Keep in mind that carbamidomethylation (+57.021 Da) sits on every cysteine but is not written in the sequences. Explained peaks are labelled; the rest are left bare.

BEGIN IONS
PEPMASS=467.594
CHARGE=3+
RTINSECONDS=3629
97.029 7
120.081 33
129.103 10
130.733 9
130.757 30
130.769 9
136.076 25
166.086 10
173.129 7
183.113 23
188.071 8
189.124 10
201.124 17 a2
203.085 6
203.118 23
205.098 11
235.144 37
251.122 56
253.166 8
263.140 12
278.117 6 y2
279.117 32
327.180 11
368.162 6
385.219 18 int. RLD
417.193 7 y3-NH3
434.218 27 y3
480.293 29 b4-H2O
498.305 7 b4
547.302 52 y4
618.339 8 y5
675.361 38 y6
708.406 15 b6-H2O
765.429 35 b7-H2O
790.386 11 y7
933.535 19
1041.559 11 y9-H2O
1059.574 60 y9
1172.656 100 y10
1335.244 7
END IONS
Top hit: EVIRLDGAIRMQ, high
Molecular formula: C59H105N19O18S
Theoretical neutral mass: 1399.7606 Da
Bonds covered: 9 of 11
Organism: Homo sapiens
Stretches of unproven order: E1-V2, M11-Q12

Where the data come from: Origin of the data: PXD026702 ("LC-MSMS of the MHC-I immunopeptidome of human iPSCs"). Species of origin: Homo sapiens. The study profiles MHC class I-presented peptides of human induced pluripotent stem cells to find pluripotency-associated peptides that could serve as shared tumor-specific antigens. Three iPSC lines were analysed either untreated or after interferon gamma treatment to raise MHC-I levels, each in two technical injections. Sample conditions: strain: Fibro-iPSC; material: cells; treatment: untreated; extract: MHC class I immunoprecipitation (W6/32). Digestion enzyme: none used. Instrument used: Q Exactive HF.